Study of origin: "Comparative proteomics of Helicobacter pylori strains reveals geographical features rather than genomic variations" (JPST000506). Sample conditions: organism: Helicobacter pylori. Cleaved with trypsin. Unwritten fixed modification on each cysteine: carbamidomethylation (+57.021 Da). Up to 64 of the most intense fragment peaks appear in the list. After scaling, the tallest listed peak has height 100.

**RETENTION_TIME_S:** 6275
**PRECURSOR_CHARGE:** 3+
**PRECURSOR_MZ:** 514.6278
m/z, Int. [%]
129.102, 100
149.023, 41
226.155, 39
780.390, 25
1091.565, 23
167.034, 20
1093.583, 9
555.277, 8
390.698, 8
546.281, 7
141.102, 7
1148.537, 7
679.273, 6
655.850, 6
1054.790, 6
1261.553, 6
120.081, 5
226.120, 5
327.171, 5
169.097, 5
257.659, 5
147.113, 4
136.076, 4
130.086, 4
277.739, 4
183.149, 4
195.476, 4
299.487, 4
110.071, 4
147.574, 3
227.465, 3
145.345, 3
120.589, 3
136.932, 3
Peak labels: 129.102: y(1)-18, 130.086: y(1)-17, 136.076: imm. Y, 147.113: y(1), 226.155: b(2), 390.698: y(7)^2, 555.277: y(5), 780.390: y(7), 1091.565: y(10)
Putative peptide: PKPKPITPQSTYGK [90%]
Modified residues: none; Formula: C71H116N18O20; Calculated monoisotopic mass: 1540.8613 Da; Explained intensity: 55%; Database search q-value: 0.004; Measured neutral mass: 1540.862 Da; Order not fixed by the main ion series: P1-K2, P3-K4, P5-T7, P8-Q9, S10-G13